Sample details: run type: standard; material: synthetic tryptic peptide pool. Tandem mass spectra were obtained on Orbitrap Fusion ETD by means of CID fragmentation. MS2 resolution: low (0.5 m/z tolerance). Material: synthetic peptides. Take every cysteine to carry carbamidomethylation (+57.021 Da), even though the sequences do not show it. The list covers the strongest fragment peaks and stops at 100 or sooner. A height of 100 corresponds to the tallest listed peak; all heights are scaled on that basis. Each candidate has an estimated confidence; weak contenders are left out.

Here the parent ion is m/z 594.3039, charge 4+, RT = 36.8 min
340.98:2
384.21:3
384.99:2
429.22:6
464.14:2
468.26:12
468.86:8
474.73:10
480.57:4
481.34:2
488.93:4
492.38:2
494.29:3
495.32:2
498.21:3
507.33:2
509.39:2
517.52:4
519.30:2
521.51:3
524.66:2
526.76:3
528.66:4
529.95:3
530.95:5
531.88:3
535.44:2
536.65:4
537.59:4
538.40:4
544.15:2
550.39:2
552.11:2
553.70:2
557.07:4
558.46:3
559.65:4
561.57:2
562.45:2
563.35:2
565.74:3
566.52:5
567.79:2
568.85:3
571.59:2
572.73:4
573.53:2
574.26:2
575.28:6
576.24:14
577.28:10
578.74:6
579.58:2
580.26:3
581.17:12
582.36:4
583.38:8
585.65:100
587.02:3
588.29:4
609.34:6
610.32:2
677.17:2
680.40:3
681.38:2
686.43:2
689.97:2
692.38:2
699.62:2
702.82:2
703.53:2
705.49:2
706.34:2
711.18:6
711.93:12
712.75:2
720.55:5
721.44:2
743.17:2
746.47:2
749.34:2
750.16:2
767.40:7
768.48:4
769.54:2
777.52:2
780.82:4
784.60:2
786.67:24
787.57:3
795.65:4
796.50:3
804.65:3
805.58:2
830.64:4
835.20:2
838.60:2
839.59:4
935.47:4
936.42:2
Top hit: QLQFTKWPDHGTPASADSFIK (almost certain)
Mods: none
Elemental formula: C109H160N28O32
Backbone bonds with an ion: 5 of 20
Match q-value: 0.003
Precursor neutral mass: 2373.186 Da
Peak annotations: 468.26: y9++, 474.73: b12-H2O+++, 494.29: y4+, 609.34: y5+, 610.32: y5+ 13C, 680.40: y6+, 767.40: y7+, 768.48: y7+ 13C, 935.47: y9+, 936.42: y9+ 13C